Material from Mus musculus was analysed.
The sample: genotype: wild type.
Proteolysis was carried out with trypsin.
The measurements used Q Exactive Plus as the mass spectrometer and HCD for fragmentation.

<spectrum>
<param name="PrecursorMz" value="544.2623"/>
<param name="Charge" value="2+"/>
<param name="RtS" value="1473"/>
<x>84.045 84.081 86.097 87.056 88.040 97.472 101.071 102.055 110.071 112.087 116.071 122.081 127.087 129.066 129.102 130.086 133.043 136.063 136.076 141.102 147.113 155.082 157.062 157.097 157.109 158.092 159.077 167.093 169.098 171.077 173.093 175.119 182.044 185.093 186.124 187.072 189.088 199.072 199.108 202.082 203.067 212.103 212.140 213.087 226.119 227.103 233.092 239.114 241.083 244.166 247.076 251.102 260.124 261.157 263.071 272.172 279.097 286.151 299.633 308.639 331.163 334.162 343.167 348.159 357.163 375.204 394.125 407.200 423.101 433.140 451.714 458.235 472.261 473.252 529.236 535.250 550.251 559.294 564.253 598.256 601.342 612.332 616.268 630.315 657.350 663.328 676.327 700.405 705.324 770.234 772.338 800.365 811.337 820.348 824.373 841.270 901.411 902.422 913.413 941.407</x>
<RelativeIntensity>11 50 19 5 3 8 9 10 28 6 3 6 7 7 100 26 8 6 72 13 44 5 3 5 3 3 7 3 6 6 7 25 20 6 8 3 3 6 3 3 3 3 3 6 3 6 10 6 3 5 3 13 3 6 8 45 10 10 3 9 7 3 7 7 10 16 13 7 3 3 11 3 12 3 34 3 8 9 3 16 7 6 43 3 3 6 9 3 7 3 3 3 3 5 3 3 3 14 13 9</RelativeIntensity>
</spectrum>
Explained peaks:
- immonium E-H2O, 84.05
- immonium K-NH3, 84.08
- immonium D, 88.04
- immonium Q, 101.07
- immonium E, 102.06
- immonium R-NH3, 112.09
- y1-H2O, 129.10
- y1-NH3, 130.09
- y1, 147.11
- b2, 286.15
- b5-H2O^2+, 299.63
- b5^2+, 308.64
- b6-H2O^2+, 348.16
- b6^2+, 357.16
- y3, 375.20
- y4, 472.26
- b4, 529.24
- precursor-H2O^2+, 535.25
- y5, 559.29
- b5-H2O, 598.26
- b5, 616.27
- y8-H2O, 913.41
- b8, 941.41
Shortlist:
1. REQDSPPMK	near certain
Modifications: none; Elemental formula: C44H74N14O16S; Error: -2.5 ppm; Intensity explained: 43%; Bonds covered: 5 of 8; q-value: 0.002; Source protein: Reticulon-1 (Rtn1, Q8K0T0); Position in protein: 483-491; Protein's organism: Mus musculus